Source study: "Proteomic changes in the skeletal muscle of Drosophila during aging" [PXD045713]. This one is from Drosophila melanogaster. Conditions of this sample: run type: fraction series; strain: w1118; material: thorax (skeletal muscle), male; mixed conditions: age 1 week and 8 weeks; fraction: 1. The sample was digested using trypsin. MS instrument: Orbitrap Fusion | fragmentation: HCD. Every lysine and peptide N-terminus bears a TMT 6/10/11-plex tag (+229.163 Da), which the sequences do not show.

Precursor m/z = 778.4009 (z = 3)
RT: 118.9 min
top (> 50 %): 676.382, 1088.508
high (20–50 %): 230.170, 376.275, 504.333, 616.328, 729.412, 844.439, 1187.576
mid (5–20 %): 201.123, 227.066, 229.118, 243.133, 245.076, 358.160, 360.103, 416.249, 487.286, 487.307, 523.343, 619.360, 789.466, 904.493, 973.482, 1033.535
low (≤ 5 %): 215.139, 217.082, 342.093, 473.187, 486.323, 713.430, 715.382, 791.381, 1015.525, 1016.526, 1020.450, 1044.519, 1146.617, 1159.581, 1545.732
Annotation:
  376.275 y1 +K
  504.333 y2 +Q
  619.360 y3 +D
  676.382 y4 +G
  789.466 y5 +L
  904.493 y6 +D
  1033.535 y7 +E
  1146.617 y8 +I
  416.249 b1 +W
  487.286 b2 +A
  616.328 b3 +E
  729.412 b4 +I
  844.439 b5 +D
  973.482 b6 +E
  1088.508 b7 +D
  1187.576 b8 +V
  486.323 y2-H2O
  487.307 y2-NH3
  1015.525 y7-H2O
  1159.581 a8
  201.123 int ID-CO
  215.139 int EI-CO
  217.082 int DE-CO
  227.066 int DE-H2O
  229.118 int ID
  243.133 int EI
  245.076 int DE
  342.093 int DED-H2O
  358.160 int EID
  360.103 int DED
  473.187 int IDED
  230.170 tag ion
  1016.526 y7-H2O 13C
Hits:
1) WAEIDEDVIEDLGDQK (99%)
Modifications: only the fixed ones; Elemental formula: C97[13C]8H163N21[15N]2O36; Precursor mass error: -1.3 ppm; Bonds covered: 15 of 15; Protein: Density-regulated protein homolog (DENR, Q9VX98); Position in protein: 172-187; Stretches of unproven order: none